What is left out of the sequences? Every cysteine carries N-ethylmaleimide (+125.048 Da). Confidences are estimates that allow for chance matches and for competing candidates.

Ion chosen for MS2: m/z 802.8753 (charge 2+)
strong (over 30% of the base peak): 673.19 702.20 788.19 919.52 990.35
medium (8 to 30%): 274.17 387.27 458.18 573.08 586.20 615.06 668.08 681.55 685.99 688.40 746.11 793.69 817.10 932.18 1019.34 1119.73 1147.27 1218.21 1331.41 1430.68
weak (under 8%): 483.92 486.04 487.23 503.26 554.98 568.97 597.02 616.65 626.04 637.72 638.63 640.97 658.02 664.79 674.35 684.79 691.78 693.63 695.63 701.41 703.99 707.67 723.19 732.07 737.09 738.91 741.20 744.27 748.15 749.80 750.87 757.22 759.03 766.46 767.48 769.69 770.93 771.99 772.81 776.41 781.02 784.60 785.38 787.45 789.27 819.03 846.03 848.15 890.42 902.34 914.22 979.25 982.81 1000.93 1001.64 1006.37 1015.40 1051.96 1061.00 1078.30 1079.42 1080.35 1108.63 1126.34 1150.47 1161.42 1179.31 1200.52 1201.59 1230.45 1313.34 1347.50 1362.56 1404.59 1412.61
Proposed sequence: LSGCEAMDSQALVR
Est. probability: 99%
Also possible: none found
PTMs: only the fixed ones | Formula: C65H109N19O24S2 | Monoisotopic mass: 1603.7334 Da | Precursor error: +1.6 ppm | Explained intensity: 52% | Taxon: Mus musculus
Fragment matches: 274.17 = y2, 387.27 = y3, 458.18 = y4, 486.04 = b4, 487.23 = b4 iso1, 586.20 = y5, 597.02 = b5-H2O, 615.06 = b5, 668.08 = b6-H2O, 673.19 = y6, 685.99 = b6, 746.11 = y13^2+, 788.19 = y7, 793.69 = precursor-H2O^2+, 817.10 = b7, 902.34 = y8-NH3, 914.22 = b8-H2O, 919.52 = y8, 932.18 = b8, 990.35 = y9, 1019.34 = b9, 1147.27 = b10, 1218.21 = b11, 1313.34 = b12-H2O, 1331.41 = b12, 1347.50 = y11, 1404.59 = y12, 1412.61 = b13-H2O, 1430.68 = b13

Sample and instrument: The peptides result from digestion with trypsin. Setup: Orbitrap Fusion Lumos, CID. Fragments were measured at unit resolution, so match them within 0.5 m/z.